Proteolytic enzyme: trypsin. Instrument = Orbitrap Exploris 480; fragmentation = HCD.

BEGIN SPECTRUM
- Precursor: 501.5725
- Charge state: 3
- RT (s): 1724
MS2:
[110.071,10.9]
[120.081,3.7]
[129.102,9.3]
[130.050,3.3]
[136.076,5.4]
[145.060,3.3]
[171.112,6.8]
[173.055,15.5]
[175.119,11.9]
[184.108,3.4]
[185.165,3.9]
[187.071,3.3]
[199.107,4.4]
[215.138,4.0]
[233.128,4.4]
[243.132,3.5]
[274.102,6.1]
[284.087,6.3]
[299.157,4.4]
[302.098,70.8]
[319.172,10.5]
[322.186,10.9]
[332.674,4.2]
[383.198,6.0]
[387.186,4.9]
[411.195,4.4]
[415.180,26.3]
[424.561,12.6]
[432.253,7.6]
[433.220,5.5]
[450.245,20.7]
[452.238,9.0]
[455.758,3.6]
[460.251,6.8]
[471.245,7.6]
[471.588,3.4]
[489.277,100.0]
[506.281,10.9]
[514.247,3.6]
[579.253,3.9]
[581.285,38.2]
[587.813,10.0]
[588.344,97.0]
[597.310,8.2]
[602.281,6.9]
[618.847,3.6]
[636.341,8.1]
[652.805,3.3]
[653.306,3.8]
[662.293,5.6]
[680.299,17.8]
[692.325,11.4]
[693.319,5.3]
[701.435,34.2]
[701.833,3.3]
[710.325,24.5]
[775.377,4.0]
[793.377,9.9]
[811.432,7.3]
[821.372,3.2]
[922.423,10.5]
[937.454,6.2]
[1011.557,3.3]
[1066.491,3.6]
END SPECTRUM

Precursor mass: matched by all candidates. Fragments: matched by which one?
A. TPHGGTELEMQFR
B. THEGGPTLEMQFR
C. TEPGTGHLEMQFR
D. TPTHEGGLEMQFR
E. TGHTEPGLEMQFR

The answer is D. Compare the matched b and y ions: 10 for A, 9 for B, 8 for C, 13 for D and 8 for E.

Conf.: 0.99
Labelled peaks:
ion	m/z
y1 +R	175.119
y2 +F	322.186
y3 +Q	450.245
y4 +M	581.285
y5 +E	710.325
y8 +GGL	937.454
y9 +E	1066.491
y10 2+ +H	602.281
y11 2+ +T	652.805
b2 +TP	199.107
b7	680.299
b8 +L	793.377
b9 +E	922.423
y3-NH3	433.220
b7-H2O	662.293
b8-H2O	775.377
a2	171.112
int. PTHEGG	579.253
H immonium	110.071
F immonium	120.081
y11 2+ isotope	653.306